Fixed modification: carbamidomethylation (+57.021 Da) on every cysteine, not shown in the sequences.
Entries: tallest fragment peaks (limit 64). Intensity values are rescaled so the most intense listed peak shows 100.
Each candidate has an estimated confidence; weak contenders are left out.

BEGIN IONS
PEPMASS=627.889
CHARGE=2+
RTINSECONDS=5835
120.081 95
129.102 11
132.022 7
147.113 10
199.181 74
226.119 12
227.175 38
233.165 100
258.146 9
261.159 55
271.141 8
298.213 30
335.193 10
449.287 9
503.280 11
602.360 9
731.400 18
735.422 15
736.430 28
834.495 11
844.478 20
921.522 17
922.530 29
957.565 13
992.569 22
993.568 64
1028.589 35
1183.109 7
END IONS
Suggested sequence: LIALLEVLS[Formyl]QK - 85%
Formula: C58H103N13O17
Calculated monoisotopic mass: 1253.7595 Da
Bonds covered: 7 of 10
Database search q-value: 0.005
Precursor neutral mass: 1253.763 Da
Peaks accounted for:
129.102  y1-H2O
147.113  y1
199.181  a2
227.175  b2
258.146  y2-NH3
298.213  b3
503.280  y4
602.360  y5
731.400  y6
844.478  y7
957.565  y8
1028.589  y9

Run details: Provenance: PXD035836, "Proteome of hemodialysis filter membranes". The origin of the sample is Homo sapiens. Recorded for this sample: material: hemodialysis membrane eluate; clinical group: end stage renal disease; treatment: hemodialysis; extract: chaotropic buffer elution; time: day 9; method: Orbitrap Exploris 480 with FAIMS. Proteins were digested with trypsin. The data were collected using HCD fragmentation.